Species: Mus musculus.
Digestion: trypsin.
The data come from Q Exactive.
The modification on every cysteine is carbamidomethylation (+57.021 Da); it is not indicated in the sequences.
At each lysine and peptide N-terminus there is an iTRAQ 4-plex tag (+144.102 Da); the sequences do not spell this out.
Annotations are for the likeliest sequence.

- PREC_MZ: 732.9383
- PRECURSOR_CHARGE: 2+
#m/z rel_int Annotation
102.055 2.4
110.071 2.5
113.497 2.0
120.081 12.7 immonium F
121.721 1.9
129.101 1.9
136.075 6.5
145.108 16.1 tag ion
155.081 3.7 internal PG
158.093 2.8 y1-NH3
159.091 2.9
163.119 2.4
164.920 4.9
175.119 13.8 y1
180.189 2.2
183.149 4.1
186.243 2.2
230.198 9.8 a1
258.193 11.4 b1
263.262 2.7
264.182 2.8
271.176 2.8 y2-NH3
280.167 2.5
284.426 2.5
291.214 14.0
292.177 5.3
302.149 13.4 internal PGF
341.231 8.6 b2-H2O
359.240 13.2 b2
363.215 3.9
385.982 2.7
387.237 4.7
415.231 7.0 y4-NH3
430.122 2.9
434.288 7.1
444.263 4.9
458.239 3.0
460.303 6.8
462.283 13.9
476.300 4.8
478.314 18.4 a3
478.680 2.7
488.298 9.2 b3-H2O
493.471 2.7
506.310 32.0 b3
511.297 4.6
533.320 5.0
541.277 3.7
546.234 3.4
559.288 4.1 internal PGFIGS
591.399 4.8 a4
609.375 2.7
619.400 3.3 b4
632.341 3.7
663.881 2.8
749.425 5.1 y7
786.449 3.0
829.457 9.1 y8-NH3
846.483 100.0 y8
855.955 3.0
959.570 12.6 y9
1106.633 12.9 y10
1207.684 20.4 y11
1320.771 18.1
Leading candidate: LTFIPGFIGSLR, probability 99%
Modifications: only the fixed ones
Chemical formula: C68[13C]3H113N16[15N]O16
Backbone bonds with an ion: 6 of 11
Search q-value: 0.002
Source protein: Erbin (Erbin, Q80TH2)
Observed mass: 1463.862 Da